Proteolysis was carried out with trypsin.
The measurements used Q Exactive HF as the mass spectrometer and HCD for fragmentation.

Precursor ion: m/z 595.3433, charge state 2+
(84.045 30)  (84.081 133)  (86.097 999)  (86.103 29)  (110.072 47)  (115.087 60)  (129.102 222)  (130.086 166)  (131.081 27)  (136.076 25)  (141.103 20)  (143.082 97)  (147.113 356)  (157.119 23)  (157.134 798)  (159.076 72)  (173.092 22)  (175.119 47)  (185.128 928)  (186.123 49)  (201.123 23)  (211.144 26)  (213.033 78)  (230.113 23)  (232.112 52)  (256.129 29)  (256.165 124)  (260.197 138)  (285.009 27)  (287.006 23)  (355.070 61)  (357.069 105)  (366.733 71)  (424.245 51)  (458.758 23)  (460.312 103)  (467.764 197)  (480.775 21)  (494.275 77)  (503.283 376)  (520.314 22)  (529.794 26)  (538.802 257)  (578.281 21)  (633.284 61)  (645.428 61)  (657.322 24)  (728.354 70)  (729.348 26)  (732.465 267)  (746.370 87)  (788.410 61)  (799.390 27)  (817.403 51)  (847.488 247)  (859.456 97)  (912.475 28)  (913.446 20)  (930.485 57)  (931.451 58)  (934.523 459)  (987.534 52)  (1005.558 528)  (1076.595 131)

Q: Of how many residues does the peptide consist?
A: Residue count: 11.

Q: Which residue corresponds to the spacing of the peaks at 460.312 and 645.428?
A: gap=185.116; residue=lysine (K) with carbamidomethylation; residue mass=185.116

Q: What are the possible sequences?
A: LAASDSK(+57.02)SLLK [good]

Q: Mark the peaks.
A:
- y1, 147.113
- y2, 260.197
- y4, 460.312
- y5, 645.428
- y6, 732.465
- y6²⁺, 366.733
- y7, 847.488
- y7²⁺, 424.245
- y8, 934.523
- y8²⁺, 467.764
- y9, 1005.558
- y9²⁺, 503.283
- y10, 1076.595
- y10²⁺, 538.802
- b2, 185.128
- b3, 256.165
- b8, 817.403
- b9, 930.485
- y1-H2O, 129.102
- y1-NH3, 130.086
- y8-H2O²⁺, 458.758
- y9-H2O²⁺, 494.275
- y10-H2O²⁺, 529.794
- b8-H2O, 799.390
- b9-H2O, 912.475
- a2, 157.134
- internal-AA-CO, 115.087
- internal-AS-CO, 131.081
- internal-AA, 143.082
- internal-AS, 159.076
- internal-SL, 201.123
- internal-AAS, 230.113
- K-NH3 immonium, 84.081
- L/I immonium, 86.097

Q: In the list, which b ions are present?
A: b2, b3, b8 and b9.

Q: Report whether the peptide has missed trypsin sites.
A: Zero missed sites.

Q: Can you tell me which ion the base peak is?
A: The peak at m/z 86.097 belongs to L/I immonium, i.e. the immonium ion of leucine or isoleucine.